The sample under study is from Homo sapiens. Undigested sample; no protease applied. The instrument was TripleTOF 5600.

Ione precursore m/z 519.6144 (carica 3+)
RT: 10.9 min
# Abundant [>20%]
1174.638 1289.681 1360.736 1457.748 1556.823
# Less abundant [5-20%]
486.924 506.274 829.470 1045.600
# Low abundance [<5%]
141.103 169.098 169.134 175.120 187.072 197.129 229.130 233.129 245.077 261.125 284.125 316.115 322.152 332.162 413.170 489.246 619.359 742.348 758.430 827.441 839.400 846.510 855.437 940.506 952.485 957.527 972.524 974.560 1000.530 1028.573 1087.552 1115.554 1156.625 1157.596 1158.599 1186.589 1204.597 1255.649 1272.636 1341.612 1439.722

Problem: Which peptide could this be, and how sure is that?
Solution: VPADEAQARIPYAR (99%)

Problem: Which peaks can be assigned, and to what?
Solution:
141.103  int(PA-CO)
169.098  int(PA)
169.134  a2
175.120  y1
187.072  int(AD)
197.129  b2
229.130  y2-NH3
233.129  int(PY-CO)
245.077  int(DE)
261.125  int(PY)
284.125  int(PAD)
316.115  int(ADE)
332.162  int(PYA)
413.170  int(PADE)
489.246  y4-NH3
506.274  y4
619.359  y5
758.430  y6-NH3
829.470  y7-NH3
846.510  y7
957.527  y8-NH3
974.560  y8
1028.573  y9-NH3
1045.600  y9
1156.625  y10-H2O
1157.596  y10-NH3
1158.599  y10-NH3 M+1
1174.638  y10
1272.636  y11-NH3
1289.681  y11
1457.748  y13
1556.823  precursor

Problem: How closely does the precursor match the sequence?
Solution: Against the calculated m/z of 519.6108, the error is +6.9 ppm.